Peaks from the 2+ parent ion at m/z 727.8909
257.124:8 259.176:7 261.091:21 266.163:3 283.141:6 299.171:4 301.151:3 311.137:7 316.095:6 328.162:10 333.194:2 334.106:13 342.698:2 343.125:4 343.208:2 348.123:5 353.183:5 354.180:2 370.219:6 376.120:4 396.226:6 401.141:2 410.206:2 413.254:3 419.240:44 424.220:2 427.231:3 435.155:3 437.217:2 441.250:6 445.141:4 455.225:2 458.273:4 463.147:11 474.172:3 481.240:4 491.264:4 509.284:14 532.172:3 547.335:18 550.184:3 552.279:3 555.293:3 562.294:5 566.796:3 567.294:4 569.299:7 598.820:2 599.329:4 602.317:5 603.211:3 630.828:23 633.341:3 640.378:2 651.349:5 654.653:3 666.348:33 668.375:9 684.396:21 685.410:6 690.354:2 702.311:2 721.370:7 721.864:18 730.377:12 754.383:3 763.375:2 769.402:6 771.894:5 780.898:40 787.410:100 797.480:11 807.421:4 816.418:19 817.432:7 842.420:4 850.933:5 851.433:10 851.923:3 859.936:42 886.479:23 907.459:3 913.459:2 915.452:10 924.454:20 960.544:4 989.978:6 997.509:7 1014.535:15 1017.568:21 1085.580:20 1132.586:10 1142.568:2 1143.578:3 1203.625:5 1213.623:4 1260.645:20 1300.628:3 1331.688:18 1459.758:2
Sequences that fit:
- LGAQAQVPGAAGTWK, 99%
Mass error: -0.4 ppm
Explained intensity: 30%
Backbone bonds with an ion: 10 of 14
Observed mass: 1453.767 Da
Residues the ladder does not order: L1-A3, G12-T13, W14-K15
Assignments: y8 at 787.410; y9 at 886.479; y11 at 1085.580; y10 at 1014.535; internal-QAQ at 328.162; b7 at 668.375; internal-GAQ at 257.124; y10-NH3 at 997.509; b6 at 569.299; b5 at 441.250; y8-H2O at 769.402; internal-AQVP at 396.226; b4-NH3 at 353.183; y5 at 562.294; b7-NH3 at 651.349; y12 at 1213.623; y4 at 491.264; internal-AQV at 299.171; internal-AAGT at 301.151; internal-QAQV at 427.231; b6-NH3 at 552.279; y6 at 633.341; a5 at 413.254; a7 at 640.378; y7 at 690.354; y2 at 333.194; internal-PGAAG at 354.180; b5-NH3 at 424.220; internal-PGAAGT at 455.225
Looks chimeric with: SDMESATQAGADGYIHKPFR/3 at m/z 727.67, with b3 at 334.106; y3 at 419.240; b4 at 463.147; y4 at 547.335; b5 at 550.184; y5 at 684.396; y6 at 797.480; y7 at 960.544; y8 at 1017.568; y9 at 1132.586; y10 at 1203.625; y11 at 1260.645; y12 at 1331.688

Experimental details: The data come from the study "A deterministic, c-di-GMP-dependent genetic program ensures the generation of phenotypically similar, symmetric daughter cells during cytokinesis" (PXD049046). The sample analysed here came from Myxococcus xanthus. The sample: material: cells; treatment: biotin 100 µM and cephalexin 35 µg/ml; time: 4 h; medium: 1% CTT liquid medium; extract: streptavidin enrichment of biotinylated proteins, on-bead tryptic digest. Digested with trypsin. How were the spectra acquired? On Orbitrap Exploris 480, using HCD.